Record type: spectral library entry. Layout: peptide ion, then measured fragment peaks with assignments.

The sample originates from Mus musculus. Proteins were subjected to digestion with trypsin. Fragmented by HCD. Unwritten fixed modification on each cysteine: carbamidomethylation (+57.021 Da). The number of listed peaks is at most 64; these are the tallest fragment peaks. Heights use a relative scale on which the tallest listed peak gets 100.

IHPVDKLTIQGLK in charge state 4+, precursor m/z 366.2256
101.071 16 imm. Q
110.072 49 imm. H
120.081 10
129.102 48 y1-H2O
130.086 49 y1-NH3
138.066 3
143.118 18 internal-GL-CO
147.113 55 y1
166.061 65
167.118 8
168.077 7
169.134 17 internal-PV-CO
171.113 3 internal-GL
177.102 2
178.134 9
185.129 3
186.087 3 internal-QG
187.144 7
190.134 3
197.129 10 internal-PV
207.160 3
210.142 10
214.137 4
223.155 23 a2
226.119 5
234.124 44
235.118 2 internal-HP
244.129 7 internal-DK
251.150 100 b2
260.197 8 y2
281.161 4
282.145 3
282.180 3
288.182 3
299.171 7 internal-IQG
312.155 10 internal-PVD
317.218 29 y3
329.182 5
339.203 3
382.227 4
387.218 4
396.223 3
427.266 7 y4-H2O
428.250 47 y4-NH3
429.763 2
430.265 3
438.769 3
440.250 13 internal-PVDK
445.276 6 y4
508.312 3 y9(2+)
523.286 3
525.339 3
535.324 17
541.297 4
553.334 9 internal-PVDKL
562.297 3 b5
579.324 2
621.396 3
626.387 9
636.372 11
654.382 16 internal-PVDKLT
739.472 3
749.456 3
767.465 3
Probability correct: 99%

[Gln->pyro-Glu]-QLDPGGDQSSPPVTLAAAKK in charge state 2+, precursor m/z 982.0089
101.071 3 imm. Q
129.102 38 y1-H2O
130.086 3 y1-NH3
141.102 3
147.113 11 y1
155.081 13
169.134 4
177.087 3
186.124 22
197.128 3 a2
200.139 7
212.103 12 internal-PGG
214.119 17 internal-AAA
244.093 3
266.186 3
275.208 12 y2
281.125 3
294.181 17 internal-PPV
298.176 3 internal-PVT
327.130 100 internal-DPGG
327.150 3
327.201 4 internal-LAAA
344.157 16
346.245 11 y3
377.219 9
379.125 3
384.224 2
395.229 12 internal-PPVT
414.160 3
417.281 14 y4
437.177 3
437.204 7 b4
442.157 6
455.188 36 internal-PGGDQ
476.213 7 b5-H2O
480.317 2
488.320 21 y5
494.225 13 b5
498.315 3 y10(2+)
508.314 8 internal-PPVTL
524.209 9
542.221 7 internal-PGGDQS
551.246 8 b6
551.355 3
559.778 3
570.218 3
579.352 12 internal-PPVTLA
593.231 4
601.403 7 y6
611.241 9
629.253 6
650.388 8
702.450 9 y7
721.425 12
808.457 3
812.437 21 y17(2+)
849.516 11
898.570 13 y9
977.612 2 y10-H2O
995.625 76 y10
1082.657 15 y11
1169.685 10 y12
1280.729 3 y13-NH3
1381.129 2
Probability correct: 99%

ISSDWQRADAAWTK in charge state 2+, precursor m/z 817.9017
110.072 5
120.081 2
128.071 2
129.102 41 y1-H2O
130.065 48
130.086 29 y1-NH3
132.081 9
134.273 2
136.075 4
147.113 37 y1
159.092 100 imm. W
173.129 11 a2
187.086 3
201.124 8 b2
204.134 2
213.124 2
230.129 2 internal-AW-CO
230.150 17 y2-H2O
231.134 3 y2-NH3
248.160 54 y2
258.108 2 internal-ADA
258.123 2 internal-AW
288.134 2 internal-WT
298.119 2
315.145 2 internal-WQ
416.226 2 y3-H2O
434.239 17 y3
448.182 2
491.213 2
505.278 5 y4
509.722 2
576.315 9 y5
616.811 6 y10(2+)
657.310 6
717.320 2 b6
761.859 6
771.386 2
799.381 5
800.384 7
809.393 2 prec-NH3(2+)
873.418 5 b7
946.390 2
947.412 2
957.473 2
971.944 2
987.499 2
1001.441 2
1017.443 2
1043.472 2
1046.528 2
1059.485 28 b9
1088.471 7
1130.524 17 b10
1173.564 18 a11
1201.560 37 b11
1233.623 2
1342.613 6
1359.643 15 a12
1360.645 18 a12 isotope
1387.636 9 b12
1388.646 11 b12 isotope
1460.681 2
1488.688 2 b13
1522.691 3
Probability correct: 99%

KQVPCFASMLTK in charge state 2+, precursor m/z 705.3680
101.072 11 imm. Q
101.108 12 a1
102.055 3
104.053 9 imm. M
110.072 10
115.087 6
120.081 15 imm. F
129.066 7
129.102 100 y1-H2O
130.086 21 y1-NH3
136.076 9
147.113 28 y1
155.118 3
169.134 3 internal-VP-CO
171.149 3
183.113 10
183.149 32
197.129 5 internal-VP
199.181 6
200.139 15 internal-QV-CO
205.098 10
212.139 3
215.139 3 internal-LT
219.080 6 internal-SM
222.124 19
228.134 13 internal-QV
230.096 11 internal-PC-CO
239.150 28 b2-H2O
240.134 33 b2-NH3
245.197 9
248.161 24 y2
257.161 20 b2
258.091 29 internal-PC
275.117 3
314.150 4
321.193 8
338.218 19 b3-H2O
339.203 12 b3-NH3
356.229 28 b3
361.245 9 y3
405.159 26 internal-PCF
476.196 26 internal-PCFA
492.286 8 y4
514.212 3
527.756 15 y9(2+)
545.216 7
563.229 12 internal-PCFAS
579.317 8 y5
618.270 8
650.356 10 y6
676.260 14
694.268 10 internal-PCFASM
779.355 6
797.421 7 y7
807.352 9
865.529 3
866.531 3
900.438 3 b8-H2O
918.453 3 b8
957.449 7 y8
1036.486 7
1049.487 10 b9
1054.507 55 y9
1153.570 9 y10
Probability correct: 99%

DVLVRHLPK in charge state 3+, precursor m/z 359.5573
101.108 3 imm. K
102.055 3
110.072 6 imm. H
112.087 3 imm. R-NH3
115.087 3
116.071 3
119.049 4
120.081 22
127.087 16
128.071 2
129.102 38 y1-H2O
130.086 22 y1-NH3
136.076 32
142.086 19
147.113 30 y1
152.071 2
167.081 2
169.097 9
170.081 5
183.113 14
185.165 5
187.108 100 a2
197.129 5
201.123 3
209.128 2
215.103 8 b2
215.139 5
219.149 3
226.155 20 y2-H2O
227.139 3 y2-NH3
239.150 2
239.666 4
244.165 50 y2
251.150 4
253.664 2
256.177 2
283.144 4
296.208 6
299.139 4
310.176 5 b3-H2O
310.204 2
311.139 2
326.255 3
357.249 3 y3
369.260 19 internal-LVR
375.242 7 y6(2+)
393.236 4 internal-VRH
431.784 14 y7(2+)
459.251 7
473.240 2
476.282 3
478.325 8
489.294 3
503.330 4
505.335 3
506.319 27 internal-LVRH
539.294 4
574.812 3
591.409 27
604.377 6
619.403 28
620.307 3
650.409 4 y5
734.467 3
Probability correct: 99%